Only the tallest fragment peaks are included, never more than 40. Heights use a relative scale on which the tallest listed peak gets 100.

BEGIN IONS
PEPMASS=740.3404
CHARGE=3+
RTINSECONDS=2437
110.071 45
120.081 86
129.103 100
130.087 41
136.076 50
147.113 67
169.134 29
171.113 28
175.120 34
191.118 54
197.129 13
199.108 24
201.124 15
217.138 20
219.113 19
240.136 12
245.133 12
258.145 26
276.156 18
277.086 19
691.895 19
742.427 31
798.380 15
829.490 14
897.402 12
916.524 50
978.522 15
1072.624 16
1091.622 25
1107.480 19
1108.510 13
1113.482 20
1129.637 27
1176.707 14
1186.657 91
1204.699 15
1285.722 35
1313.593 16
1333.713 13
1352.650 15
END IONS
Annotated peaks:
imm. F	120.08
y1-H2O	129.10
y1-NH3	130.09
imm. Y	136.08
y1	147.11
a2	191.12
b2	219.11
int. GIS-H2O	240.14
int. GIS	258.15
y7	897.40
y9	1113.48
y11	1313.59
Shortlist:
1) AFEM(ox)IQGISLSENKDDYDK 90%
PTMs: oxidation on M4
Formula: C95H147N23O36S
Explained intensity: 42%
Cleavages seen: 5 of 18
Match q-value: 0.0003
Residues the ladder does not order: A1-F2, E3-I8, S9-L10, S11-E12, N13-D18

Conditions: Cleaved with trypsin. Fragmentation = HCD.